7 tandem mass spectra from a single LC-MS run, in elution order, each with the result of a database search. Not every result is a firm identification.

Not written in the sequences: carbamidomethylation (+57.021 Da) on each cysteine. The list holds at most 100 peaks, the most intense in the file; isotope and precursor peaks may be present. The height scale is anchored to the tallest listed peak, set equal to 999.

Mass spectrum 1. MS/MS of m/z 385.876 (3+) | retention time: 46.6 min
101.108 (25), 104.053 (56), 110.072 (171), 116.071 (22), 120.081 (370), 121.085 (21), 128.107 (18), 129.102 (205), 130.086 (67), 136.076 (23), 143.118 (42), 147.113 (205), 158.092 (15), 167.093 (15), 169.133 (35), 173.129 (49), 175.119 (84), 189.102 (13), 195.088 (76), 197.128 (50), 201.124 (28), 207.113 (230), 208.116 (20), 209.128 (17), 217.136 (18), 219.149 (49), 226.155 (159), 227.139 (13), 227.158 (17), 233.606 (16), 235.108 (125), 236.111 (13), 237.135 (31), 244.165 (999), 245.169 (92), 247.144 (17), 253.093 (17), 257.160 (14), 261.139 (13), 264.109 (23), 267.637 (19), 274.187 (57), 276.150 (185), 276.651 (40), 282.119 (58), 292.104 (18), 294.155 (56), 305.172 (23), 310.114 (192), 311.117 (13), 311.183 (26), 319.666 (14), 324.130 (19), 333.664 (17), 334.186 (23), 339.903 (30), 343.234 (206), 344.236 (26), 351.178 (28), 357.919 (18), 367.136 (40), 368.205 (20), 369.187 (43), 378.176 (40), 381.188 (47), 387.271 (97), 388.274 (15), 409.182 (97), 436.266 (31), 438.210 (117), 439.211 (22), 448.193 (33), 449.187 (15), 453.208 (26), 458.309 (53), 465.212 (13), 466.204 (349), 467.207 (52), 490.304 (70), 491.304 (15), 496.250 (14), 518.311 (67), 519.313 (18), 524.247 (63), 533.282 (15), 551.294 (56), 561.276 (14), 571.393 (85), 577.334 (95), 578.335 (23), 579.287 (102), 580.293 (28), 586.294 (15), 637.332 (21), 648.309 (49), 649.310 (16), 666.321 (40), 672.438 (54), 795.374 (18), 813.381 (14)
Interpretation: [Gln->pyro-Glu]-QQEIPSVFPK
Assignment confidence: likely
Other possibilities: [Gln->pyro-Glu]-QQEIPSFVPK - long shot
Measured neutral mass: 1154.606 Da
Fragment annotation (top candidate): imm(K) at 101.108 | imm(F) at 120.081 | imm(F) iso1 at 121.085 | y1-H2O at 129.102 | y1-NH3 at 130.086 | y1 at 147.113 | y2-H2O at 226.155 | y2-NH3 at 227.139 | y2-H2O iso1 at 227.158 | y2 at 244.165 | y2 iso1 at 245.169 | y4 at 490.304 | y4 iso1 at 491.304 | y5 at 577.334 | y5 iso1 at 578.335

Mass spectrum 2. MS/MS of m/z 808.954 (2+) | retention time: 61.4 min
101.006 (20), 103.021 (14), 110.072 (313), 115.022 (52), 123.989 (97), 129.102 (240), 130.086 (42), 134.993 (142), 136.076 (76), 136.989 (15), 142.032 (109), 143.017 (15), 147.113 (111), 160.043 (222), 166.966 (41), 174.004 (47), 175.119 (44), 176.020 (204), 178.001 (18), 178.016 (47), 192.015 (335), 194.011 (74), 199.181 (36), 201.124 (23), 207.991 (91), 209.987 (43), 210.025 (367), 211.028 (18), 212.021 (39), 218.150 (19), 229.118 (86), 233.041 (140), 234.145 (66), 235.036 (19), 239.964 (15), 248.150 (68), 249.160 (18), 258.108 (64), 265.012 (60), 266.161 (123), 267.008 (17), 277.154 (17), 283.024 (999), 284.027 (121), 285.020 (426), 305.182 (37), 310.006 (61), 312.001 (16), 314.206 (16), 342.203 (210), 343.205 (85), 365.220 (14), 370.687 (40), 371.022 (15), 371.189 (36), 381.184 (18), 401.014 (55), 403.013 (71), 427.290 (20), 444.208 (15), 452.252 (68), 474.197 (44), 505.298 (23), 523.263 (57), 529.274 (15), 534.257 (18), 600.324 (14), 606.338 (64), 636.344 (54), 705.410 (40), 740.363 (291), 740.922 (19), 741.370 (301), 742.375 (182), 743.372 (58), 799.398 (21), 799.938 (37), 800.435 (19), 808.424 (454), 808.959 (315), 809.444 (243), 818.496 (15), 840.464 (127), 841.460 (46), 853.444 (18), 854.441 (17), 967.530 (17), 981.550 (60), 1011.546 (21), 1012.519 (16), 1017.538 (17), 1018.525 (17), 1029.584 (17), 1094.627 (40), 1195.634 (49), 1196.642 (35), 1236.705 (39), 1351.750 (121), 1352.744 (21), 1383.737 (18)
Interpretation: HKDAAIYLVTSLASK
Assignment confidence: near certain
Organism: Homo sapiens
Measured neutral mass: 1615.893 Da
Fragment annotation: imm(H) at 110.072 | y1-H2O at 129.102 | y1-NH3 at 130.086 | imm(Y) at 136.076 | y1 at 147.113 | y2 at 234.145 | b2-H2O at 248.150 | b2 at 266.161 | y3 at 305.182 | b3 at 381.184 | y5 at 505.298 | b5 at 523.263 | b11(2+) at 600.324 | y6 at 606.338 | b6 at 636.344 | y7 at 705.410 | b7 at 799.398 | parent-H2O(2+) at 799.938 | parent-H2O(2+) iso1 at 800.435 | y8 at 818.496 | y9 at 981.550 | b9 at 1011.546 | y10 at 1094.627 | y12 at 1236.705 | y13 at 1351.750 | y13 iso1 at 1352.744 | b13 at 1383.737

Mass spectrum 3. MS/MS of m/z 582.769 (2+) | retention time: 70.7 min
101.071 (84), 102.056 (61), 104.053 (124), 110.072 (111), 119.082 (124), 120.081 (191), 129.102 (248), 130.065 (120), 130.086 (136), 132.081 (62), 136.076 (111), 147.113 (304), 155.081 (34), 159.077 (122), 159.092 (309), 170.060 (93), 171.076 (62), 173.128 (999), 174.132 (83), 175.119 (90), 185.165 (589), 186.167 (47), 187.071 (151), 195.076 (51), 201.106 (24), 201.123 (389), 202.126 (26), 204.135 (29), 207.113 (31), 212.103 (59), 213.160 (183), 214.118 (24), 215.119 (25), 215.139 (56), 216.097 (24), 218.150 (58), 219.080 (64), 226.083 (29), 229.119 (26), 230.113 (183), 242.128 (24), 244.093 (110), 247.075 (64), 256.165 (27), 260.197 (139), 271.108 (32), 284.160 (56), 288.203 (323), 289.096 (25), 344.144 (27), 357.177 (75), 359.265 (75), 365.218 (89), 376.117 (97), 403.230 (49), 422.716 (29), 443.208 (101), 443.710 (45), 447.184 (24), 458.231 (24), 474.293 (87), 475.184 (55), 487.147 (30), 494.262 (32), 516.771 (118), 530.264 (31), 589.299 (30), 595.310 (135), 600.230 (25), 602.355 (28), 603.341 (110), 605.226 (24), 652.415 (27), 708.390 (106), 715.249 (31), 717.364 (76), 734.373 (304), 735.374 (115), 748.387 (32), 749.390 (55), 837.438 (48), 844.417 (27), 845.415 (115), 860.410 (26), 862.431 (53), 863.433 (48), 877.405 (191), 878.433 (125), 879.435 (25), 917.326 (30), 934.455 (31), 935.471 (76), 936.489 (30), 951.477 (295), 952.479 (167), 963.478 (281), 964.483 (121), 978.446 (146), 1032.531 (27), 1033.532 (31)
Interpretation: WTCQWDLR
Assignment confidence: very likely
Organism: Homo sapiens
Measured neutral mass: 1163.523 Da
Fragment annotation: imm(Q) at 101.071 | imm(W) at 159.092 | y1 at 175.119 | y2 at 288.203 | y3 at 403.230 | y5 at 717.364 | y6 at 877.405 | y7 at 978.446

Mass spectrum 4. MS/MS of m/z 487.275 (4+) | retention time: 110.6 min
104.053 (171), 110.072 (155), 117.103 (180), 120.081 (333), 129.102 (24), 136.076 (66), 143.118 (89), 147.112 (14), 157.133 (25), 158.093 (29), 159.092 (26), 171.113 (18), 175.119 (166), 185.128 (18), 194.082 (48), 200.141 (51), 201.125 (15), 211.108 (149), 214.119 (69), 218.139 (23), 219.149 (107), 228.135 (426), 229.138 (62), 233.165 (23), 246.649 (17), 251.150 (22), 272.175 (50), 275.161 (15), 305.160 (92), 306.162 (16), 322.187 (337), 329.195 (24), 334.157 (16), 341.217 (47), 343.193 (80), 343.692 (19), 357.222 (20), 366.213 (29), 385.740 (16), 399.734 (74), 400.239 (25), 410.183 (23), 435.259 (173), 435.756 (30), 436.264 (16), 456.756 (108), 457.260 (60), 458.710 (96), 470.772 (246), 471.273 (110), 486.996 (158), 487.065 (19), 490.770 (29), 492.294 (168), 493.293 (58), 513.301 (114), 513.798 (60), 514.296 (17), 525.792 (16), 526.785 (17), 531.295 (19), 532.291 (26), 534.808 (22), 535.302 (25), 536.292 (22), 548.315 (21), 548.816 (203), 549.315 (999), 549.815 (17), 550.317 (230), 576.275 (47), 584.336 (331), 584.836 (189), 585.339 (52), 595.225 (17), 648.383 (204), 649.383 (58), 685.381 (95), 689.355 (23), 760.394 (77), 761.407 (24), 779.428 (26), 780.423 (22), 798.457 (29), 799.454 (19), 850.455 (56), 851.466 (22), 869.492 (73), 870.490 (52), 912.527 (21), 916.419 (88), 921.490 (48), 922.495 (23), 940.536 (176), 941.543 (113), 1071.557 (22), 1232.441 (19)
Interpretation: VQPTHVIHLAAMVGGLFR
Assignment confidence: near certain
Organism: Homo sapiens
Measured neutral mass: 1945.071 Da
Fragment annotation: imm(M) at 104.053 | imm(H) at 110.072 | imm(F) at 120.081 | GL-CO internal at 143.118 | LA-CO internal at 157.133 | y1-NH3 at 158.093 | GL internal at 171.113 | y1 at 175.119 | LA internal at 185.128 | a2 at 200.141 | b2-NH3 at 211.108 | VGG internal at 214.119 | y3(2+) at 218.139 | b2 at 228.135 | b2 iso1 at 229.138 | y4(2+) at 246.649 | IH internal at 251.150 | y5(2+) at 275.161 | y2-NH3 at 305.160 | y2-NH3 iso1 at 306.162 | y2 at 322.187 | b10(3+) at 366.213 | b8(2+) at 456.756 | b8(2+) iso1 at 457.260 | y4 at 492.294 | b9(2+) at 513.301 | b9(2+) iso1 at 513.798 | b9(2+) iso2 at 514.296 | y5-NH3 at 532.291 | PTHVI internal at 548.315 | b10(2+) at 548.816 | y5 at 549.315 | y5 iso1 at 550.317 | b11(2+) at 584.336 | b11(2+) iso1 at 584.836 | b11(2+) iso2 at 585.339 | y6 at 648.383 | y6 iso1 at 649.383 | PTHVIH internal at 685.381 | y7 at 779.428 | y8 at 850.455 | y8 iso1 at 851.466 | y9 at 921.490 | y9 iso1 at 922.495

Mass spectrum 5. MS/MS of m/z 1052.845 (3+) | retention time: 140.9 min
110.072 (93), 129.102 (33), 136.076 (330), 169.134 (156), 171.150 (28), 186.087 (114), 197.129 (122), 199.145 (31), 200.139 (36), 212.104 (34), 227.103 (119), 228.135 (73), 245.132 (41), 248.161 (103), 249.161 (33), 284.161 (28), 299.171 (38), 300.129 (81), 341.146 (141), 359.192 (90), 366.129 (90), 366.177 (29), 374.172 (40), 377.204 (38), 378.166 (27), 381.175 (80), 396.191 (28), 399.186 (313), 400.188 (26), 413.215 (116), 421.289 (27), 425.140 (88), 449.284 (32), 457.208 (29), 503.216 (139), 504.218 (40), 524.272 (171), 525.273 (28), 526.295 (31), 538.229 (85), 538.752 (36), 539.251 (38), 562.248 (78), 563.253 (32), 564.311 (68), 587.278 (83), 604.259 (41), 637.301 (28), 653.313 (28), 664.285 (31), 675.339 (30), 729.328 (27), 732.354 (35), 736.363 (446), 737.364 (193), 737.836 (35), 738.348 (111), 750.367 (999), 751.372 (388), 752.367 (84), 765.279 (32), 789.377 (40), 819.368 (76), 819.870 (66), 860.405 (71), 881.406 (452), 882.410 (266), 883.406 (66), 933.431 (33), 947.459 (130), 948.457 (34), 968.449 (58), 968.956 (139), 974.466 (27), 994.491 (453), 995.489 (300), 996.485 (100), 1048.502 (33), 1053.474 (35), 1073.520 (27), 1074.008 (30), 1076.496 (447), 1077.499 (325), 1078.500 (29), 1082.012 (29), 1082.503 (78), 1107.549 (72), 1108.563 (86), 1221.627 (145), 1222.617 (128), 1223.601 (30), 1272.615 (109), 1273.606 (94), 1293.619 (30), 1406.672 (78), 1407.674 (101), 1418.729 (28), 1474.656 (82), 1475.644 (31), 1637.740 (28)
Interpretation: VVLHDGDPNEPVSDYINANIIMPEFETK
Assignment confidence: near certain
Organism: Homo sapiens
Measured neutral mass: 3155.513 Da
Fragment annotation: imm(H) at 110.072 | y1-H2O at 129.102 | imm(Y) at 136.076 | PV-CO internal at 169.134 | a2 at 171.150 | NA internal at 186.087 | PV internal at 197.129 | b2 at 199.145 | IN-CO internal at 200.139 | PN internal at 212.104 | EP internal at 227.103 | IN internal at 228.135 | IM internal at 245.132 | y2 at 248.161 | PVS internal at 284.161 | INA internal at 299.171 | NAN internal at 300.129 | PNE internal at 341.146 | y3-H2O at 359.192 | SDY internal at 366.129 | LHD internal at 366.177 | PEF internal at 374.172 | y3 at 377.204 | FET internal at 378.166 | PVSD internal at 399.186 | PVSD internal iso1 at 400.188 | INAN internal at 413.215 | a4 at 421.289 | HDGD internal at 425.140 | b4 at 449.284 | PEFE internal at 503.216 | PEFE internal iso1 at 504.218 | y4 at 524.272 | y4 iso1 at 525.273 | b10(2+) at 538.752 | b10(2+) iso1 at 539.251 | PVSDY internal at 562.248 | PVSDY internal iso1 at 563.253 | b5 at 564.311 | b11(2+) at 587.278 | PEFET internal at 604.259 | y5 at 653.313 | b14-NH3(2+) at 729.328 | y6-H2O at 732.354 | b7 at 736.363 | b7 iso1 at 737.364 | b14(2+) at 737.836 | y6 at 750.367 | y6 iso1 at 751.372 | b15(2+) at 819.368 | b15(2+) iso1 at 819.870 | y7 at 881.406 | y7 iso1 at 882.410 | y7 iso2 at 883.406 | b9 at 947.459 | b9 iso1 at 948.457 | b18(2+) at 968.449 | y8 at 994.491 | y8 iso1 at 995.489 | y8 iso2 at 996.485 | a10 at 1048.502 | b20-NH3(2+) at 1073.520 | b10 at 1076.496 | b10 iso1 at 1077.499 | b10 iso2 at 1078.500 | b20(2+) at 1082.012 | y10 at 1221.627 | b12 at 1272.615 | y12 at 1406.672 | y12 iso1 at 1407.674 | b14 at 1474.656 | b15 at 1637.740

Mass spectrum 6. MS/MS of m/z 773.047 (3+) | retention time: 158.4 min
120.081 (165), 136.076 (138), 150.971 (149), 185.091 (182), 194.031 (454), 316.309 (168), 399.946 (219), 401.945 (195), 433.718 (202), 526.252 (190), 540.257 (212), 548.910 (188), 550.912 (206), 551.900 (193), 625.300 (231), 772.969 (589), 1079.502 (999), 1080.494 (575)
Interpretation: [Acetyl]-AAPEAEVLSSAAVPDLEWYEK
Assignment confidence: toss-up
Measured neutral mass: 2316.119 Da
Fragment annotation: imm(Y) at 136.076 | b2 at 185.091 | PEAEV internal at 526.252 | y8(2+) at 540.257 | y4 at 625.300 | y8 at 1079.502

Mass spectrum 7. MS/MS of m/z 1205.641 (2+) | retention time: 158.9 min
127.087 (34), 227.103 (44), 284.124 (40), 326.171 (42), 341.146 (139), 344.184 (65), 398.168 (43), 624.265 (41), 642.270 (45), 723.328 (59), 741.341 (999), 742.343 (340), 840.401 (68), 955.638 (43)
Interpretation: M[Oxidation]QHSLAGQTYAVPLIQPDLRR
Assignment confidence: toss-up
Measured neutral mass: 2409.267 Da
Fragment annotation: PDL internal at 326.171 | QPD internal at 341.146 | b7-H2O at 723.328 | b7 at 741.341 | b7 iso1 at 742.343

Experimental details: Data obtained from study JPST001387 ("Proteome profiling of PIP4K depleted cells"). Sampled organism(s): Homo sapiens. Protein digestion was performed with trypsin. Acquisition was done on Q Exactive.